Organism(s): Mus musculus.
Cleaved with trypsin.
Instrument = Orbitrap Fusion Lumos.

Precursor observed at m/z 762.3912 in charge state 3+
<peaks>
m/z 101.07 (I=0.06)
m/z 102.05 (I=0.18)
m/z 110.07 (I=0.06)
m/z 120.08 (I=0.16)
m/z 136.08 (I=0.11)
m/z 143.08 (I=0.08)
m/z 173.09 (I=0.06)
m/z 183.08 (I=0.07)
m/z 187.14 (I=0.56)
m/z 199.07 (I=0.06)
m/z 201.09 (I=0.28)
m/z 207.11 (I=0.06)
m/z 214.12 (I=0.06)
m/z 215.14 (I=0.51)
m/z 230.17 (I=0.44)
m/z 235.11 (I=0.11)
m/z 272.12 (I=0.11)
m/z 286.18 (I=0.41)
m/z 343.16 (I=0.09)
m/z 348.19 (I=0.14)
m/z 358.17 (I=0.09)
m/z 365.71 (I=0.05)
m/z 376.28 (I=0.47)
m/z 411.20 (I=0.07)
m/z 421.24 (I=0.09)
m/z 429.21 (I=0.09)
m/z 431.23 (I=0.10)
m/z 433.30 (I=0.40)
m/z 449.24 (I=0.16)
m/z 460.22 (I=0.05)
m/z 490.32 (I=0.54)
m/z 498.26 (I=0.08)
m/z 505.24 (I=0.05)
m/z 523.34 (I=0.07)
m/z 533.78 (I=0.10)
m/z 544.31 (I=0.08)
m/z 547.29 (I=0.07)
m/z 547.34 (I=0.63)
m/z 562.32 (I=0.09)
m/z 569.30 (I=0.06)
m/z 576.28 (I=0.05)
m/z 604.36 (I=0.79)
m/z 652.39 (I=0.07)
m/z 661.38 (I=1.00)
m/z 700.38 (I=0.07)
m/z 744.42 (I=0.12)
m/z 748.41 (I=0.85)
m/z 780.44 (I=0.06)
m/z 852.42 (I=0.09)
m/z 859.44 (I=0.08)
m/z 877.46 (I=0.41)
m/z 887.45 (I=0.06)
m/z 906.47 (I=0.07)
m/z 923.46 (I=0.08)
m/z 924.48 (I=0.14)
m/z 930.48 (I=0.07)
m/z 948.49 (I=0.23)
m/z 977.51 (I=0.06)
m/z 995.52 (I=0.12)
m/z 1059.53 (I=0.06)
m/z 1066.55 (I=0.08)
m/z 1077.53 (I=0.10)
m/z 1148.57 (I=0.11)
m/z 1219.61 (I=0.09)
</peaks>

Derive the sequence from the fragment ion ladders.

Precursor record: m/z 762.3912 | charge 3+ | neutral mass 2284.152 Da.

Stepping through the y ions from the C-terminus, beginning from water plus a proton (19.018):
y1 376.28: +357.26 = K(+229.16)
y2 433.30: +57.02 = G
y3 490.32: +57.02 = G
y4 547.34: +57.02 = G
y5 604.36: +57.02 = G
y6 661.38: +57.02 = G
y7 748.41: +87.03 = S
y8 877.46: +129.05 = E
y9 948.49: +71.03 = A
y10 1077.53: +129.04 = E
y11 1148.57: +71.04 = A
y12 1219.61: +71.04 = A
From the last y ion to the whole peptide (MH+): 1065.55 = residues left unassigned

b series, read from the N-terminus, beginning at a proton (1.007):
b2 215.14: +214.13 = perhaps L/I + T (order unknown)
b3 286.18: +71.04 = A
b4 449.24: +163.06 = Y
b5 562.32: +113.08 = L/I
b? 924.48: +362.16 = residues left unassigned
b? 995.52: +71.04 = A
b? 1066.55: +71.03 = A

Together the steps give <gap 214.13>AYL<gap 362.16>AAAAEAESGGGGGK[+229.1629], with each open stretch written as its mass. L stands for leucine or isoleucine, which have the same mass.

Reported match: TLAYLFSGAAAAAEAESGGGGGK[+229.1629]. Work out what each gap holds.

214.13 Da is TL, whose residues add up to 214.132.
362.16 Da is FSGA, whose residues add up to 362.159.
The whole peptide comes to 2284.154 Da, against 2284.152 measured.

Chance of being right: 99%
Ion assignments: imm E at 102.05, imm F at 120.08, imm Y at 136.08, internal-AA at 143.08, internal-AE-CO at 173.09, internal-AE-H2O at 183.08, a2 at 187.14, internal-AE at 201.09, internal-AY-CO at 207.11, internal-AAA at 214.12, b2 at 215.14, whole tag at 230.17, internal-AY at 235.11, internal-AAE at 272.12, b3 at 286.18, internal-AAAE at 343.16, internal-LAY at 348.19, y7-H2O^2 at 365.71, y1 at 376.28, a4 at 421.24, b4-H2O at 431.23, y2 at 433.30, b4 at 449.24, y3 at 490.32, b5-H2O at 544.31, y4 at 547.34, b5 at 562.32, y5 at 604.36, y6 at 661.38, y7 at 748.41, y8-H2O at 859.44, y8 at 877.46, b9-H2O at 906.47, b9 at 924.48, y9-H2O at 930.48, y9 at 948.49, b10-H2O at 977.51, b10 at 995.52, y10-H2O at 1059.53, b11 at 1066.55, y10 at 1077.53, y11 at 1148.57, y12 at 1219.61